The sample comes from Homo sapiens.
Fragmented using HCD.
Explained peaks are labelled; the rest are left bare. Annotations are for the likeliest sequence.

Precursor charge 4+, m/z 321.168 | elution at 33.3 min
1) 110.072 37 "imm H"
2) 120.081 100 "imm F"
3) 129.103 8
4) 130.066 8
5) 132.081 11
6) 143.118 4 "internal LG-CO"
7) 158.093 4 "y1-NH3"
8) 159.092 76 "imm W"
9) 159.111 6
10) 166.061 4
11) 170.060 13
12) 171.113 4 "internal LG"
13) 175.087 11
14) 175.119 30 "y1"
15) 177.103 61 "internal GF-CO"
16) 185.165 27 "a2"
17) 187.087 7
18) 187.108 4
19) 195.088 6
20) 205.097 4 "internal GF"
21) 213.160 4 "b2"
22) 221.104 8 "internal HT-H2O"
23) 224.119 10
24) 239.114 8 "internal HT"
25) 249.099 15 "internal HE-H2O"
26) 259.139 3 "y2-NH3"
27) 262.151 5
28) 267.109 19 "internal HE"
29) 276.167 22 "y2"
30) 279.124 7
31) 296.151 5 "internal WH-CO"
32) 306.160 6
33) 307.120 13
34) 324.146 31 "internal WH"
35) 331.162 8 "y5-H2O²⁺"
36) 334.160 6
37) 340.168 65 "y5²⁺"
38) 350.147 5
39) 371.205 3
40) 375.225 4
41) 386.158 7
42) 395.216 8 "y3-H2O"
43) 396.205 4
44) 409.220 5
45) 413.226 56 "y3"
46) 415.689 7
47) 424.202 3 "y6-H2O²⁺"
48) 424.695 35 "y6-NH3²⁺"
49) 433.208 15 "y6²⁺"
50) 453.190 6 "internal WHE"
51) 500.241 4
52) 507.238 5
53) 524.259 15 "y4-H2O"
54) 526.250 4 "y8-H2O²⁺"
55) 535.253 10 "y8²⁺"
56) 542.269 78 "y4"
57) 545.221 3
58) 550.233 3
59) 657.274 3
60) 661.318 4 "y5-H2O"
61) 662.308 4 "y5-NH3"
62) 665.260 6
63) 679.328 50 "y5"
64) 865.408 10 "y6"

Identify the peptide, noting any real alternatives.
{"VLGFWHEHTR": 0.98}

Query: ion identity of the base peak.
m/z 120.081 is due to imm F, that is, the immonium ion of phenylalanine.

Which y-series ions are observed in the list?
y1, y2, y3, y4, y5, y6 and y8.

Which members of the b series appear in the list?
b2.